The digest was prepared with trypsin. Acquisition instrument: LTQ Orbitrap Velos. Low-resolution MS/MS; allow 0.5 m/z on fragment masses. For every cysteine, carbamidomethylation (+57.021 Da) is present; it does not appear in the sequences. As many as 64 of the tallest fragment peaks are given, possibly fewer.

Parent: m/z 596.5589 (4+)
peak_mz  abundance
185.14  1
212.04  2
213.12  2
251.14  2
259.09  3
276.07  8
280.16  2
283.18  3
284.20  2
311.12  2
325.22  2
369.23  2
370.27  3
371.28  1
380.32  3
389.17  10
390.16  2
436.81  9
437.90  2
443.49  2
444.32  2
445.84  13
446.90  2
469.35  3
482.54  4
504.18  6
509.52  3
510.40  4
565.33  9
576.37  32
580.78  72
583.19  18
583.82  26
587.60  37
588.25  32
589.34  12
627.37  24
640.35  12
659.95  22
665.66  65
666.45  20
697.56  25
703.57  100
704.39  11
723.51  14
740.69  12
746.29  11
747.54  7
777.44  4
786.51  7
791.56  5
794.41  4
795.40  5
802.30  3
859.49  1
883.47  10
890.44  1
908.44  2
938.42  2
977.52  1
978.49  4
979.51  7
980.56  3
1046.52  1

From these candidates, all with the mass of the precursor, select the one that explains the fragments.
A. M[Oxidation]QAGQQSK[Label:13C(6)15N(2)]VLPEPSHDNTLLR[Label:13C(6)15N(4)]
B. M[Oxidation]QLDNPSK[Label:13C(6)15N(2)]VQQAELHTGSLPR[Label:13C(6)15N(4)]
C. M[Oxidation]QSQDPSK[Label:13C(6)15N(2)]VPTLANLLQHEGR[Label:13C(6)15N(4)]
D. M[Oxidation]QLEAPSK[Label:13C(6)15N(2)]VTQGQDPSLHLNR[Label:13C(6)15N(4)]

Option: B; peptide: M[Oxidation]QLDNPSK[Label:13C(6)15N(2)]VQQAELHTGSLPR[Label:13C(6)15N(4)].

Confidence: confident
Fragment assignments: 259.09 b2-NH3 | 276.07 b2 | 389.17 b3 | 390.16 b3 13C | 445.84 y8++ | 504.18 b4 | 583.19 b10++ | 627.37 y17+++ | 640.35 y6 | 665.66 y18+++ | 703.57 y19+++ | 723.51 y13++ | 746.29 y20+++ | 747.54 b13++ | 777.44 y7 | 791.56 y14++ | 802.30 b7 | 883.47 y16++